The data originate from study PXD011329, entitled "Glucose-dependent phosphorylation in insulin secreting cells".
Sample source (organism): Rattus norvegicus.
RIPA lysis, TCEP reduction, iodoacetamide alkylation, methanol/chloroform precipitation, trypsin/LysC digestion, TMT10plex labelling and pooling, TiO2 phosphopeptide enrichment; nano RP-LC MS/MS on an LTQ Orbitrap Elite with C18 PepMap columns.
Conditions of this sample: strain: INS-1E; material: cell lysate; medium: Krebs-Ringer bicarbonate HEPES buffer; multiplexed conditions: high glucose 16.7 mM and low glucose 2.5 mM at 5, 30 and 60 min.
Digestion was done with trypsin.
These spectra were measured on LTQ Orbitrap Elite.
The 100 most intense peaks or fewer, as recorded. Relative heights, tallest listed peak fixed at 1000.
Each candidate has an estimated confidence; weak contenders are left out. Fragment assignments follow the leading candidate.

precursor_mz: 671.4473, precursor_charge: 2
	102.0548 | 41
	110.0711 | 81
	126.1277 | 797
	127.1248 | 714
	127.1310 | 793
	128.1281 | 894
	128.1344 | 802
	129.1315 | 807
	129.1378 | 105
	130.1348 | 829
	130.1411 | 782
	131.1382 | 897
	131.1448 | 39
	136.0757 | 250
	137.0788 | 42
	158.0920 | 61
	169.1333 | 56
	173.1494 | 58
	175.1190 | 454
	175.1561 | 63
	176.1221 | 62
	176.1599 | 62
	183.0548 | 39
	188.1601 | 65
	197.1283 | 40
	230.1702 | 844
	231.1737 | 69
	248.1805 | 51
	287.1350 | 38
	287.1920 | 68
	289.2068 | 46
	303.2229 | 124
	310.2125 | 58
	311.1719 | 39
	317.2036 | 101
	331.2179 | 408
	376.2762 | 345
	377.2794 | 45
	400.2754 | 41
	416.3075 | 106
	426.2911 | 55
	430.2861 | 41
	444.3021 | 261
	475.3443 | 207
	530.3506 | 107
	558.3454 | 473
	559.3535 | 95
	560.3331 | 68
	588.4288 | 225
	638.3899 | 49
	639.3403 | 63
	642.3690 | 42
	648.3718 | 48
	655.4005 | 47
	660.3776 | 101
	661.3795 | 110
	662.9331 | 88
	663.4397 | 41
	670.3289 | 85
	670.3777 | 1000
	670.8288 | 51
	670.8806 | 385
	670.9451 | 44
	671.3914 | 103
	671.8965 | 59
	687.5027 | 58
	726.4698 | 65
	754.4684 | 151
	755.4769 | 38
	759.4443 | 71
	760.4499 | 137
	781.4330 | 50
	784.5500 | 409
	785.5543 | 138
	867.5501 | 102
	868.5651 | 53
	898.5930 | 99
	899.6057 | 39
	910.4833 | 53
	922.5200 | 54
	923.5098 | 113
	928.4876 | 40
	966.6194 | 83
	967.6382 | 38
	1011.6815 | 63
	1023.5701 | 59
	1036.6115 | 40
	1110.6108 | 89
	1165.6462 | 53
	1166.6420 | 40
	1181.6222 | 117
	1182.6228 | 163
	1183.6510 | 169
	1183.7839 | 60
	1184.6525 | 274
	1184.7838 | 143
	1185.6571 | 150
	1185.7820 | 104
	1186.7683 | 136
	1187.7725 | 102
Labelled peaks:
131.1382 reporter ion
128.1281 reporter ion
230.1702 tag ion
130.1348 reporter ion
129.1315 reporter ion
128.1344 reporter ion
126.1277 reporter ion
127.1310 reporter ion
130.1411 reporter ion
127.1248 reporter ion
558.3454 b3
784.5500 y5
331.2179 b1
376.2762 y1
444.3021 b2
588.4288 y3
475.3443 y2
754.4684 b5
785.5543 y5 M+1
303.2229 a1
530.3506 a3
416.3075 a2
129.1378 reporter ion
867.5501 b6
898.5930 y6
559.3535 b3 M+1
662.9331 prec-NH3++
966.6194 b7
231.1737 tag ion M+1
726.4698 a5
1011.6815 y7
310.2125 PVL internal
687.5027 y4
426.2911 b2-H2O
655.4005 b4
377.2794 y1 M+1
663.4397 prec-NH3++ M+1
131.1448 reporter ion
311.1719 NPV internal
755.4769 b5 M+1
Putative peptide: [+229.1629]-TLNPVLVK[+229.1629] (very strong)
PTMs: a TMT 6/10/11-plex tag on the N-terminus and a TMT 6/10/11-plex tag on K8
Molecular formula: C57[13C]8H114N12[15N]2O15
Cleavages seen: 7 of 7
From protein: Sulfate transporter (Slc26a2, O70531)
Position in protein: 603-610
Precursor neutral mass: 1340.880 Da
Residues whose order the peaks leave open: none